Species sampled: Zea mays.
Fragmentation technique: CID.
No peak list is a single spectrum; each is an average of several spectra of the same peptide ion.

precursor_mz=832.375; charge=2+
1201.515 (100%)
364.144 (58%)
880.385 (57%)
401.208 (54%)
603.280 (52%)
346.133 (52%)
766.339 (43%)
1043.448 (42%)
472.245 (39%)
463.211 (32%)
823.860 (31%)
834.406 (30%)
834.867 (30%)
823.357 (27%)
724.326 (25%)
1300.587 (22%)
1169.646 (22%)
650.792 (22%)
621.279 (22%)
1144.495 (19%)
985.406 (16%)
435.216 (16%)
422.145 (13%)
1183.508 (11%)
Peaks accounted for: b3-H2O (346.133) | b3 (364.144) | y3 (401.208) | a4 (435.216) | b4 (463.211) | y4 (472.245) | y5 (603.280) | b6 (621.279) | y11++ (650.792) | y12++ (724.326) | y6 (766.339) | parent-H2O++ (823.357) | parent-H2O++ M+1 (823.860) | y7 (880.385) | y8 (1043.448) | y9 (1144.495) | y10-H2O (1183.508) | y10 (1201.515) | y11 (1300.587)
Possible peptides: {"DTFVGTYNYMAPER": "firm, 99%"}
Monoisotopic mass: 1662.7348 Da; Backbone bonds with an ion: 10 of 13